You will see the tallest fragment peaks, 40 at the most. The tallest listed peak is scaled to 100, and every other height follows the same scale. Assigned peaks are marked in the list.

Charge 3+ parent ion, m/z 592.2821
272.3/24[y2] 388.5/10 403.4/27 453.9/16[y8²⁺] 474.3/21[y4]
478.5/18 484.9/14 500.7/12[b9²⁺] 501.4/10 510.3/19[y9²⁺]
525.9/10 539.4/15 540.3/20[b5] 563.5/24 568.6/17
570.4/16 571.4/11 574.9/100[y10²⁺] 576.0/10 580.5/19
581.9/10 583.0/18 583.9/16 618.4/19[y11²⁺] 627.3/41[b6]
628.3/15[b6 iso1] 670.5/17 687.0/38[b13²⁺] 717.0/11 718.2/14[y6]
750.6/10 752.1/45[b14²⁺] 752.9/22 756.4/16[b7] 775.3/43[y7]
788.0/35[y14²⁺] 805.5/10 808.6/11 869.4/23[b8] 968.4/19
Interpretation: LSPELSELMGEDAMPR
Assignment confidence: 0.99
Could also be: none in contention
Modified residues: none; Elemental formula: C74H123N19O27S2; Calculated mass: 1773.8277 Da; Share of listed intensity explained: 59%; Bond coverage: 10 of 15; From protein: Upstream activation factor subunit spp27 (BEMITA_LOCUS14314, A0A9P0FB32); Residues whose order the peaks leave open: L1-S2, P3-L5, E11-D12, P15-R16

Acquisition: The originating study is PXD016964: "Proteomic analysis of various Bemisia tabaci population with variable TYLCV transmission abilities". The sample comes from Bemisia tabaci. Sample conditions: material: whole adult insects; medium: cotton seedlings. Cleavage enzyme: trypsin. Acquired on LTQ Orbitrap Velos. The fragment scans are low resolution (about ±0.5 m/z).